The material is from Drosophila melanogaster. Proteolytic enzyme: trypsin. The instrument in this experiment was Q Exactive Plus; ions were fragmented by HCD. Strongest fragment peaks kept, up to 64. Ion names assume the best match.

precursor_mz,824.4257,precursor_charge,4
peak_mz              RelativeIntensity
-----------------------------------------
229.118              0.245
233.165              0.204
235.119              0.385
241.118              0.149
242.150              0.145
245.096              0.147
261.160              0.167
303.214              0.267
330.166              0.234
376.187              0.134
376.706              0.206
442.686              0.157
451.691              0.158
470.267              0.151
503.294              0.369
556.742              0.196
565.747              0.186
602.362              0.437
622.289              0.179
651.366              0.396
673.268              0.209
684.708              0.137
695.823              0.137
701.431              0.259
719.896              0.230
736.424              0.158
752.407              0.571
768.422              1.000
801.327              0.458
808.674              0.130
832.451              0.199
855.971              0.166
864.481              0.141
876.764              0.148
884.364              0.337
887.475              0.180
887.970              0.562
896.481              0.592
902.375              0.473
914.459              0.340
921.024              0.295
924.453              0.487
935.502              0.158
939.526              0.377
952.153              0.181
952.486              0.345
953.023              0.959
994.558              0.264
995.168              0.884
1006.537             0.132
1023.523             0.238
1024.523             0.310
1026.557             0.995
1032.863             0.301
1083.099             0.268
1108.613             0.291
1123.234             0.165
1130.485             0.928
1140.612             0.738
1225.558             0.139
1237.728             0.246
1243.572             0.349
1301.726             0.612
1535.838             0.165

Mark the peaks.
{"y2 +KR": 303.214, "y4 +AE": 503.294, "y5 +V": 602.362, "y6 +V": 701.431, "y8 +SM(ox)": 935.502, "y9 +A": 1006.537, "y12 +PVV": 1301.726, "y12++": 651.366, "y13++ +H": 719.896, "y14 +P": 1535.838, "y14++": 768.422, "y15++ +Q": 832.451, "y16++ +Q": 896.481, "y17++ +L": 953.023, "y18++ +F": 1026.557, "y18+++": 684.708, "y19++ +L": 1083.099, "y20++ +D": 1140.612, "b2 +M(ox)P": 245.096, "b5 +SC(nem)L": 673.268, "b6 +Q": 801.327, "b7 +T": 902.375, "b9 +ID": 1130.485, "b10 +L": 1243.572, "y12-CH4SO": 1237.728, "y14-CH4SO++": 736.424, "y16-CH4SO++": 864.481, "y16-H2O++": 887.475, "y16-NH3++": 887.970, "y17-CH4SO++": 921.024, "y18-CH4SO++": 994.558, "y20-CH4SO++": 1108.613, "b7-H2O": 884.364, "b10-H2O": 1225.558, "internal ID": 229.118, "internal LF-CO": 233.165, "internal PH": 235.119, "internal LQ": 242.150, "internal LF": 261.160, "internal TID": 330.166, "internal DLF": 376.187}

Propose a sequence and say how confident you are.
  M(ox)PSC(nem)LQTIDLFLQQPHPVVASM(ox)VVAEKR [fairly confident]